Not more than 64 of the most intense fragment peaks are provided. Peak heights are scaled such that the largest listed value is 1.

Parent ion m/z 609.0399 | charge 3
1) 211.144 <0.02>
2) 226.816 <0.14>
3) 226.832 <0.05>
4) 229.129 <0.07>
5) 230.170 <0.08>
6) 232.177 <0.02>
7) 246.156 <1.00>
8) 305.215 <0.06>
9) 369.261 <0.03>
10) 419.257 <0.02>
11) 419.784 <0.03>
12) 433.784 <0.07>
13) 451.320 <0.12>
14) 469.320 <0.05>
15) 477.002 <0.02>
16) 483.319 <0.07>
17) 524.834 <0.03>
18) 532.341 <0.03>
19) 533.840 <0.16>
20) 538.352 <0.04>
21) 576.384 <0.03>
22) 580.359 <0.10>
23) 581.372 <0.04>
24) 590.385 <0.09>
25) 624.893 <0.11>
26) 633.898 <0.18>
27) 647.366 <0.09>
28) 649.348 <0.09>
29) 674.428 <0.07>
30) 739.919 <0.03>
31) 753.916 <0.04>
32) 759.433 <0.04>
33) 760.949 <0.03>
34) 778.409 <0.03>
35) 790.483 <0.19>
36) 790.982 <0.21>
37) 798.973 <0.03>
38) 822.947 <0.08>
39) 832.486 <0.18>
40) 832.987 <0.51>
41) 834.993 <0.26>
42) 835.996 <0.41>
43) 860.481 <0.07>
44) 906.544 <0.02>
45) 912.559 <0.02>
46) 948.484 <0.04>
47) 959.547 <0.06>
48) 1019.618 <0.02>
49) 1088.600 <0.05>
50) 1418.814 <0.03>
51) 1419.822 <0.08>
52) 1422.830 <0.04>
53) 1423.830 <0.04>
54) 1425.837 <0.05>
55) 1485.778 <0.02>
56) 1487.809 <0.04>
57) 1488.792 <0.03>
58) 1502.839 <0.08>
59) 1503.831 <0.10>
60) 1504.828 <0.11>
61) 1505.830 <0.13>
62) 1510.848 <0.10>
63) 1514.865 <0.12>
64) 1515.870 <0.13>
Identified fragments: 246.16 (y2 +AR); 759.43 (y7); 860.48 (y8 +T); 959.55 (y9 +V); 1088.60 (y10 +E); 369.26 (b1++ +(+304.21)-K(+304.21)); 433.78 (b2++ +E); 483.32 (b3++ +V); 533.84 (b4++ +T); 590.39 (b5++ +I); 633.90 (b6++ +S); 790.48 (b9++ +VVD); 229.13 (y2-NH3); 524.83 (b4-H2O++); 581.37 (b5-H2O++); 624.89 (b6-H2O++); 674.43 (b7-H2O++); 305.22 (tag ion); 790.98 (b9++ M+1)
Candidates, best first:
1. (+304.21)-K(+304.21)EVTISVVDAR (prob. 0.99)
Molecular formula: C68[13C]14H143N17[15N]4O24 | Calculated mass: 1824.0966 Da | Precursor error: +0.7 ppm | Backbone bonds with an ion: 7 of 10 | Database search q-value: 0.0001 | Protein: Lipoprotein (Bd1443, Q6MN20) | Organism: Bdellovibrio bacteriovorus | Observed mass: 1824.098 Da

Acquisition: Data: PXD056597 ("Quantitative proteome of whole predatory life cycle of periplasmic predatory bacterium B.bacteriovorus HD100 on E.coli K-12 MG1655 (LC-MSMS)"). Sample from Bdellovibrio bacteriovorus HD100. Sample details: strain: HD100 and K-12 MG1655; material: cell pellet; genotype: wild type; medium: Ca/HEPES buffer. The protease used was trypsin. What were the spectra measured on? Orbitrap Fusion Lumos.